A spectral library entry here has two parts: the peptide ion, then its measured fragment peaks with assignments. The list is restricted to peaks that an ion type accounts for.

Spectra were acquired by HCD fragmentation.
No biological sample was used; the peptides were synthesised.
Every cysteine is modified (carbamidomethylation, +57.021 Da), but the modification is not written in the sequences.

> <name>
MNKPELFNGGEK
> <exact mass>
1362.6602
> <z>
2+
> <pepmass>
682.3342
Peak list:
{104.053, 3} (Imm-M)
{129.102, 29} (y1-H2O)
{147.113, 2} (y1)
{229.063, 2} (b2-NH3)
{243.145, 8} (internal NK)
{246.090, 13} (b2)
{356.174, 4} (b3-H2O)
{357.158, 10} (b3-NH3)
{374.185, 9} (b3)
{390.197, 2} (y4)
{495.747, 3} (y9(2+))
{504.240, 3} (y5)
{551.282, 1} (y10-NH3(2+))
{559.795, 27} (y10(2+))
{608.300, 1} (y11-NH3(2+))
{616.816, 8} (y11(2+))
{651.309, 5} (y6)
{673.338, 11} (prec-H2O(2+))
{673.823, 23} (prec-NH3(2+))
{713.364, 2} (b6)
{764.392, 4} (y7)
{832.438, 2} (a7)
{860.429, 1} (b7)
{893.438, 3} (y8)
{972.480, 2} (y9-H2O)
{973.460, 3} (y9-NH3)
{990.487, 100} (y9)
{1118.584, 6} (y10)
{1217.562, 2} (b11)
{1232.623, 2} (y11)
Certainty: 99%